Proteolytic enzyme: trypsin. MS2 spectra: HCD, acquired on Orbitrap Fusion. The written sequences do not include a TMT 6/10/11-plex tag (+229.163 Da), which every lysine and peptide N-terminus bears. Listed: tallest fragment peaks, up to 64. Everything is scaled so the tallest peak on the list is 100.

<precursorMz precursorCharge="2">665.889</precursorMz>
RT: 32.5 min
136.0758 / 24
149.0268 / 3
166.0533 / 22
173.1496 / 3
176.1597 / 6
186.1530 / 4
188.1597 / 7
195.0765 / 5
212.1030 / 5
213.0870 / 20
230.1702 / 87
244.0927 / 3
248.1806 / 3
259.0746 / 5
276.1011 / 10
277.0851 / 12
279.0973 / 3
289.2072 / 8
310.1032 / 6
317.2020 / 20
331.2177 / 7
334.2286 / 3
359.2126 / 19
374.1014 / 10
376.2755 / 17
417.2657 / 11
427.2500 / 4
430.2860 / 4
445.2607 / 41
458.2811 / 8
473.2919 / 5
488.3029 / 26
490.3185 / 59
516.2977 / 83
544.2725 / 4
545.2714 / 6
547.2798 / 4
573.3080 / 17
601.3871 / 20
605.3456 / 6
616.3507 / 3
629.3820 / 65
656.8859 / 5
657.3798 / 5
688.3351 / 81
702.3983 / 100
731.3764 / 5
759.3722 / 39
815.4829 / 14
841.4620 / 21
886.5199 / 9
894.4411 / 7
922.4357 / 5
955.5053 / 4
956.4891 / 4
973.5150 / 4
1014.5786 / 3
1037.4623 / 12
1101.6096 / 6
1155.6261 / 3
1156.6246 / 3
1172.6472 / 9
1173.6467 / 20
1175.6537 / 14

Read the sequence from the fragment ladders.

Neutral mass 1329.763 Da (precursor m/z 665.889, 2+).

y ladder, read from the C-terminal end, beginning with water plus a proton (19.018):
y1 376.2755: +357.2577 = K(+229.16)
y2 490.3185: +114.0430 = N
y3 605.3456: +115.0271 = D
y4 702.3983: +97.0527 = P
y5 815.4829: +113.0846 = L/I
y6 886.5199: +71.0370 = A
y7 1014.5786: +128.0587 = Q
From the end of the y ladder to the whole peptide (MH+): 316.19 = S with the terminal +229.16

b ions read from the N-terminal end; the starting point is a proton (1.007):
b1 317.2020: +316.1947 = S with the terminal +229.16
b2 445.2607: +128.0587 = Q
b3 516.2977: +71.0370 = A
b4 629.3820: +113.0843 = L/I
b6 841.4620: +212.0800 = a gap that could be D + P
b7 955.5053: +114.0433 = N
Taking water and the last b ion from MH+ leaves 357.25 = K(+229.16)

The matching peptide is SQALPDNK; 1329.766 Da is its calculated mass. The mass differences alone cannot distinguish L from I.

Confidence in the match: high
Assigned peaks: {"internal-PD": 213.09, "intact tag": 230.17, "a(1)+": 289.21, "b(1)+": 317.20, "y(1)+": 376.28, "a(2)+": 417.27, "b(2)-H2O+": 427.25, "b(2)+": 445.26, "y(2)-NH3+": 473.29, "a(3)+": 488.30, "y(2)+": 490.32, "b(3)+": 516.30, "a(4)+": 601.39, "y(3)+": 605.35, "b(4)+": 629.38, "precursor-H2O++": 656.89, "precursor-NH3++": 657.38, "y(4)+": 702.40, "y(5)+": 815.48, "b(6)+": 841.46, "y(6)+": 886.52, "b(7)+": 955.51, "y(7)+": 1014.58}